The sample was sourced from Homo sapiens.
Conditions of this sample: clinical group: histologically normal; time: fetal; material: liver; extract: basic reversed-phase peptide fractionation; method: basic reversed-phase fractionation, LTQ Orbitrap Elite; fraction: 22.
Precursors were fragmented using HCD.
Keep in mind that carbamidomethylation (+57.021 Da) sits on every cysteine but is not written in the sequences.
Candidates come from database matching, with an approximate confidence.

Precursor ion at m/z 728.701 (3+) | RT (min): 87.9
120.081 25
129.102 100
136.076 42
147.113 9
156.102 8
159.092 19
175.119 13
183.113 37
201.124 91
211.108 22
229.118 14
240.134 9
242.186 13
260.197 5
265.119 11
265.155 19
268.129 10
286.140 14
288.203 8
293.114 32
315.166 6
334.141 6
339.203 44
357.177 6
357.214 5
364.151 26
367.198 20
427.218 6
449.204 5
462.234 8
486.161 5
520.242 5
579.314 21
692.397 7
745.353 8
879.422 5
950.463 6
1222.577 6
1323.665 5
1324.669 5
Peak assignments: y2 265.155, y5 579.314, y6 692.397, y11 1323.665, b2 229.118, b3 286.140, b2-18 211.108, b3-18 268.129, b4-18 367.198, a2 201.124, LK internal 242.186, YE-28 internal 265.119, YE internal 293.114, KGE internal 315.166, GEF internal 334.141, LKD internal 357.214, YEA internal 364.151, GVYE internal 449.204, KGEF internal 462.234, imm. F 120.081, imm. Y 136.076, imm. W 159.092, y11 M+1 1324.669
First choice: EVGVYEALKDDSWLKGEFV - very likely
Mods: none
Elemental formula: C101H150N22O32
Theoretical neutral mass: 2183.0787 Da
Matched intensity: 61%
Protein match: Malate dehydrogenase, cytoplasmic (MDH1, P40925)
Protein's organism: Homo sapiens
Observed mass: 2183.081 Da
Order taken from the database: E1-V2, V4-L8, K9-W13, K15-E17, F18-V19